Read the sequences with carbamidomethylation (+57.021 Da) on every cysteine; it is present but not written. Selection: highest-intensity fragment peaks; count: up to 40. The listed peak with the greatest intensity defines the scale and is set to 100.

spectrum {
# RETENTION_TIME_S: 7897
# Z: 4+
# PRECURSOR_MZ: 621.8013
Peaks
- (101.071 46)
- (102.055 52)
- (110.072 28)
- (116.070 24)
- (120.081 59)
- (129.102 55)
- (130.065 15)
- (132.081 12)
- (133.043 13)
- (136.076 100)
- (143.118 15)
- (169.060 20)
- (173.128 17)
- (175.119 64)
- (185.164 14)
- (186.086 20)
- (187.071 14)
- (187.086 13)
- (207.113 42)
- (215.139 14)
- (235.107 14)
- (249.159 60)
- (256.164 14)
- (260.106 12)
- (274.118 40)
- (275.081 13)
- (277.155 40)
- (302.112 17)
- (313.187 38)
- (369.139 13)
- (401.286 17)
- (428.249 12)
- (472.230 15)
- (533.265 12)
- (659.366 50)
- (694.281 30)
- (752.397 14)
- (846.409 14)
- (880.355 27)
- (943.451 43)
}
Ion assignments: 175.119 is y1 +R; 401.286 is y3 +IL; 659.366 is y11++; 752.397 is y13++ +GE; 277.155 is b2 +YL; 249.159 is a2; 102.055 is imm(E); 120.081 is imm(F); 133.043 is imm(C(cam)); 136.076 is imm(Y)
Proposed peptide: YLVCNSDEGEPGTFKDRDILR
Certainty: 0.90
Modified residues: only the fixed ones
Elemental formula: C106H166N30O37S
Error: +0.4 ppm
Intensity explained: 41%
Bond coverage: 5 of 20
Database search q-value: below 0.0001
From protein: NADH-quinone oxidoreductase subunit F (nuoF, A0ABR4RLX1)
Location: 108-128
Organism: Bordetella bronchiseptica
Precursor neutral mass: 2483.176 Da
Stretches of unproven order: Y1-L2, V3-E8, G9-E10, P11-D18

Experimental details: Biological source: Bordetella bronchiseptica. Protease: trypsin. Instrument = Q Exactive.